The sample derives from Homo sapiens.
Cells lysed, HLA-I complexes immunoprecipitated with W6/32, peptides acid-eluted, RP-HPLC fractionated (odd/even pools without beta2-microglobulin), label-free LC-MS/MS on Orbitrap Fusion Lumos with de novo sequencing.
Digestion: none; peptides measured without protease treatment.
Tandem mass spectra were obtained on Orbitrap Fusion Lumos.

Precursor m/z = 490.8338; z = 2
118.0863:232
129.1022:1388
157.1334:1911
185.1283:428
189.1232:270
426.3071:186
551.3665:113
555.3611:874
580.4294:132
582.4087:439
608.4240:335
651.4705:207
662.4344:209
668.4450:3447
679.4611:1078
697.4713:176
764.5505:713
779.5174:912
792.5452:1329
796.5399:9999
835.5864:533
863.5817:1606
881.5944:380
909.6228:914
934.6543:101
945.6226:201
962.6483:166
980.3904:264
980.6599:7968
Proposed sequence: AIKLRPIAV [confident, 99%]
Elemental formula: C46H85N13O10
Mass error: -1.2 ppm
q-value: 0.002
Protein: RNA-splicing ligase RtcB homolog (RTCB, Q9Y3I0)
Protein positions: 494-502
Protein's organism: Homo sapiens
Residues whose order the peaks leave open: none
Explained peaks: 118.0863 y1, 157.1334 a2, 185.1283 b2, 189.1232 y2, 426.3071 b4, 555.3611 y5, 582.4087 b5, 651.4705 a6, 662.4344 b6-NH3, 668.4450 y6, 679.4611 b6, 764.5505 a7, 779.5174 y7-NH3, 792.5452 b7, 796.5399 y7, 835.5864 a8, 863.5817 b8, 909.6228 y8, 980.6599 precursor